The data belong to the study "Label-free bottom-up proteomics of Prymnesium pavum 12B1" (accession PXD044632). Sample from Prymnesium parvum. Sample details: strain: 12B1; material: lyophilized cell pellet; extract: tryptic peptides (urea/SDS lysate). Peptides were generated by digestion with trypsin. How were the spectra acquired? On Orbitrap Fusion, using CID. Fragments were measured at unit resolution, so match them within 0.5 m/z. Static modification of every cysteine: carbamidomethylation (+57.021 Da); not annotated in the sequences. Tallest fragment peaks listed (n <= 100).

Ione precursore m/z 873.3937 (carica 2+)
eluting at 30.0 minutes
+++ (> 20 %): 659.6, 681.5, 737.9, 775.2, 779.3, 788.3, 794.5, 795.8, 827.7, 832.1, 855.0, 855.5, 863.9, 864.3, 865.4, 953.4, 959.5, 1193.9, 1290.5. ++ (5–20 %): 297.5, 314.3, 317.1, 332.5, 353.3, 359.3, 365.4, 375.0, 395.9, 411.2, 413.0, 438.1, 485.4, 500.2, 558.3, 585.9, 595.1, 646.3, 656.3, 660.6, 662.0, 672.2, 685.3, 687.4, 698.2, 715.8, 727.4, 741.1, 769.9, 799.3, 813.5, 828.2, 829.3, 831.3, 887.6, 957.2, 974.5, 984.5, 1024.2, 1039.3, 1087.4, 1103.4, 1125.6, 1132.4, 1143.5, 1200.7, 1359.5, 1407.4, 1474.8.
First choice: VATPSGTGTEGEGNESPR
Probability correct: 90%
Lower-ranked matches: none
Modified residues: none | Formula: C69H112N22O31 | Calculated monoisotopic mass: 1744.7864 Da | Precursor mass error: -7.8 ppm | Cleavages seen: 5 of 17 | Protein's organism: Prymnesium parvum | Measured neutral mass: 1744.773 Da | Order not shown by the fragments: V1-T3, P4-T9, E10-G11, G13-E15, S16-R18
Assignments: 359.3 = y3; 659.6 = y6; 788.3 = y7; 974.5 = y9; 737.9 = y15++; 1087.4 = b12; 485.4 = a6; 1474.8 = y15 or b16